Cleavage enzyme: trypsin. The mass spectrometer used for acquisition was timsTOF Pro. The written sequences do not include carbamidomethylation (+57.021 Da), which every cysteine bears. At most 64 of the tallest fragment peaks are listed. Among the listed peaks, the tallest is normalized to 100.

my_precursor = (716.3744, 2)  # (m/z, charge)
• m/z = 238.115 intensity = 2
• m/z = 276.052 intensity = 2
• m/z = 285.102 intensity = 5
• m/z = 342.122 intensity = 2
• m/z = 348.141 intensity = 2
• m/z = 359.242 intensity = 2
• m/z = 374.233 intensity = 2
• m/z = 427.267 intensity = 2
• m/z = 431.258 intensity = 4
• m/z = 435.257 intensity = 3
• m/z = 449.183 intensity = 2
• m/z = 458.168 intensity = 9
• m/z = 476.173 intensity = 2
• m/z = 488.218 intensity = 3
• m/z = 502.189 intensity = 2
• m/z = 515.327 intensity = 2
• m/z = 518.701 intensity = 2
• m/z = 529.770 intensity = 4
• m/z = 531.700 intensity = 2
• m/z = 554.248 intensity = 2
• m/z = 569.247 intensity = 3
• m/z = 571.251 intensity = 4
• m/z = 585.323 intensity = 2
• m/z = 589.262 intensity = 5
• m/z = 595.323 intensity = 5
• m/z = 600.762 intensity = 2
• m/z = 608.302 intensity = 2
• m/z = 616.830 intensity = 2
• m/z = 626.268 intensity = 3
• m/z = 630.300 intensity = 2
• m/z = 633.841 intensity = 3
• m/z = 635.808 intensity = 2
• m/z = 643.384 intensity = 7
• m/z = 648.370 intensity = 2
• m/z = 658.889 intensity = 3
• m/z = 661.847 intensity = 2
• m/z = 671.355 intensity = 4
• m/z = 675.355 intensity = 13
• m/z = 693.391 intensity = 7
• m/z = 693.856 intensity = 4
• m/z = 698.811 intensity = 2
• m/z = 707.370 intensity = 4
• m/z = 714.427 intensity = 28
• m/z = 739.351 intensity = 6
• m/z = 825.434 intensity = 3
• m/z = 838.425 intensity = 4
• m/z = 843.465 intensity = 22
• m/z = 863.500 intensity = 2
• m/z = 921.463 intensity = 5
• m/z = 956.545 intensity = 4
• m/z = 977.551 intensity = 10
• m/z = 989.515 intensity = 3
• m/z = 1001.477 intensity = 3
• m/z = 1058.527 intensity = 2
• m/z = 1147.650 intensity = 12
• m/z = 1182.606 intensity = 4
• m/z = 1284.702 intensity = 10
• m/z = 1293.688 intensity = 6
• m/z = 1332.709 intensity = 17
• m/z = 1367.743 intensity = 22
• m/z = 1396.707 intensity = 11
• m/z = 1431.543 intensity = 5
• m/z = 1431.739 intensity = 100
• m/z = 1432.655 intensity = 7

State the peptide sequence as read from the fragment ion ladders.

The precursor at m/z 716.3744 with charge 2+ has a neutral mass of 1430.734 Da.

y series | from C-terminus | start H2O + H+ (19.018):
y? 374.233: +355.215 = residues left unassigned
y? 431.258: +57.025 = G
y? 693.391: +262.133 = a gap, perhaps V + Y
y? 863.500: +170.109 = a gap, perhaps A + V, or G + L/I
y? 977.551: +114.051 = N
y? 1147.650: +170.099 = a gap, perhaps A + V, or G + L/I
y? 1284.702: +137.052 = H
Between the last y ion and the whole peptide (MH+): 147.04 = M(+15.99)

The b ladder begins at 1.007 (a proton) and is read from the N-terminus:
b2 285.102: +284.095 = a gap, perhaps H + M(+15.99)
b3 342.122: +57.020 = G
b5 569.247: +227.125 = a gap, perhaps A + R, or L/I + N, or Q + V
b6 626.268: +57.021 = G
b7 739.351: +113.083 = L/I
b8 838.425: +99.074 = V
b9 1001.477: +163.052 = Y

Given the precursor mass, the b ion at 342.122 and the y ion at 977.551 break bonds that are 113.08 apart: L/I

The steps fix M(+15.99)HGLNGLVYG<gap 355.215>, where a mass stands for residues that they leave open. L is written for L/I.

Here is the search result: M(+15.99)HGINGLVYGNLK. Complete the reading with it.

- NLK: calculated 355.222, observed 355.215
Whole peptide: calculated 1430.734 Da, measured 1430.734.

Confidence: 99%
Explained peaks: 1431.74 is precursor, 675.36 is b7-CH4SO, 1147.65 is y11, 1284.70 is y12, 977.55 is y9, 693.39 is y6, 739.35 is b7, 285.10 is b2, 838.43 is b8, 431.26 is y4, 707.37 is precursor-H2O^2, 1001.48 is b9, 569.25 is b5, 626.27 is b6, 863.50 is y8, 342.12 is b3, 374.23 is y3, 1058.53 is b10
Probable second peptide in the scan: EAM(+15.99)QLEAGAGVAIR/2 at m/z 716.37, with 515.33 is y5, 589.26 is b5, 643.38 is y7, 714.43 is y8, 843.47 is y9, 956.55 is y10